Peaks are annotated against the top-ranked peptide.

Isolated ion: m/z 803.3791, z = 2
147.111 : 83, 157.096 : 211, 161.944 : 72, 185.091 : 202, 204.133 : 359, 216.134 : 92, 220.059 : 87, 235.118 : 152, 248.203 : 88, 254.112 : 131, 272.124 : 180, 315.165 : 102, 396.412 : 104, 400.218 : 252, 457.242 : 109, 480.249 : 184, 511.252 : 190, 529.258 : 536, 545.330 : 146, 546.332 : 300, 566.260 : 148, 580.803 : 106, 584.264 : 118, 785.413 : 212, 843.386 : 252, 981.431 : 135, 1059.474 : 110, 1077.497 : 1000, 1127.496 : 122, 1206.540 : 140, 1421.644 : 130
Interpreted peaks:
mz,ion
147.111,y1 +K
204.133,y2 +G
480.249,y4 +FE
843.386,y7 +FTD
1077.497,y9 +PH
1206.540,y10 +E
185.091,b2 +SP
272.124,b3 +S
400.218,b4 +K
529.258,b5 +E
315.165,y3-H2O
254.112,b3-H2O
511.252,b5-H2O
157.096,a2
216.134,int(SK)
235.118,int(PH)
Candidate sequences:
1. SPSKEPHFTDFEGK	99%
Mods: none | Molecular formula: C72H104N18O24 | Theoretical neutral mass: 1604.7471 Da | Source protein: Sodium-coupled neutral amino acid transporter 3 (SLC38A3, Q99624) | Location: 52-65 | Species: Homo sapiens

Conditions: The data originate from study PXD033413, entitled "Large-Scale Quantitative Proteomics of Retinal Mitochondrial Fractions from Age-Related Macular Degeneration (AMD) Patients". Source species: Homo sapiens. The proteins were cleaved with trypsin. The data come from Orbitrap Fusion Lumos.